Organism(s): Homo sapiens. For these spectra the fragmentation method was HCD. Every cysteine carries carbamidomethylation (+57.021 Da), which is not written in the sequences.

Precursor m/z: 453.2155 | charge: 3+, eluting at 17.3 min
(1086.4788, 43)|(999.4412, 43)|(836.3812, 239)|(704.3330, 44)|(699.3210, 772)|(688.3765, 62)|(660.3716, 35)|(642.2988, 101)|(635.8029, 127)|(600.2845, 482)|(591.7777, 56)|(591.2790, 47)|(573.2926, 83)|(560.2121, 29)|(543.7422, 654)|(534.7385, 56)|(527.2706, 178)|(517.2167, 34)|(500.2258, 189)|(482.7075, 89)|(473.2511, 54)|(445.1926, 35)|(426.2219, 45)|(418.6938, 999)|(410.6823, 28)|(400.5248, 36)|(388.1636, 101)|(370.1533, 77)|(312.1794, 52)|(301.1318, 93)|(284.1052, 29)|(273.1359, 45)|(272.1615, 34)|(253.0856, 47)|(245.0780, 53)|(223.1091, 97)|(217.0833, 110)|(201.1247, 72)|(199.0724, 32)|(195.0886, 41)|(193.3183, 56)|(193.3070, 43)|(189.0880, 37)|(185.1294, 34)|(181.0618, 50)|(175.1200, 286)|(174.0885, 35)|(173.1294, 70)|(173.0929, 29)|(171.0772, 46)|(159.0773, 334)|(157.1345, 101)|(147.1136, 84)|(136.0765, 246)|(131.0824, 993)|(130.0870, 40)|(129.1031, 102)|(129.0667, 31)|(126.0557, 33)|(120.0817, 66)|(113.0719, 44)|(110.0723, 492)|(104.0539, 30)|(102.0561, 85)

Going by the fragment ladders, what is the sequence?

Given a precursor m/z of 453.2155 and a charge of 3+, the neutral mass equals 1356.625 Da.

y series read C-terminus first; origin at water plus a proton (19.018):
y1 175.1200: +156.1022 = R
y2 312.1794: +137.0594 = H
y4 527.2706: +215.0912 = a gap consistent with N + T, or Q + S
y5 642.2988: +115.0282 = D
y6 699.3210: +57.0222 = G
y7 836.3812: +137.0602 = H
y8 999.4412: +163.0600 = Y
y9 1086.4788: +87.0376 = S
Beyond the last y ion, up to the whole peptide (MH+): 271.15 = a gap that this step does not resolve

b-ion series, N-terminus onward, starting at 1.007 (a proton):
b2 159.0773: +158.0700 = a gap consistent with A + S, or G + T
b3 272.1615: +113.0842 = L/I

Partial sequence: [158.0700]LSYHGD[215.0912]HR. Mass does not tell L from I, so L stands for either.

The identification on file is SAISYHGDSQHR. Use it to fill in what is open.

158.0700 Da is SA, whose residues add up to 158.069.
215.0912 Da is SQ, whose residues add up to 215.091.
The peptide's calculated mass is 1356.617 Da.

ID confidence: high, 99%
Fragment assignments: 175.1200 y1, 312.1794 y2, 527.2706 y4, 642.2988 y5, 699.3210 y6, 836.3812 y7, 418.6938 y7^2, 999.4412 y8, 500.2258 y8^2, 1086.4788 y9, 543.7422 y9^2, 600.2845 y10^2, 400.5248 y10^3, 635.8029 y11^2, 159.0773 b2, 272.1615 b3, 534.7385 y9-H2O^2, 591.2790 y10-H2O^2, 131.0824 a2, 157.1345 AI-CO internal, 173.1294 IS-CO internal, 185.1294 AI internal, 195.0886 HG internal, 201.1247 IS internal, 273.1359 YH-CO internal, 301.1318 YH internal, 370.1533 SYH-H2O internal, 388.1636 SYH internal, 110.0723 imm. H, 136.0765 imm. Y, 591.7777 y10-H2O^2 isotope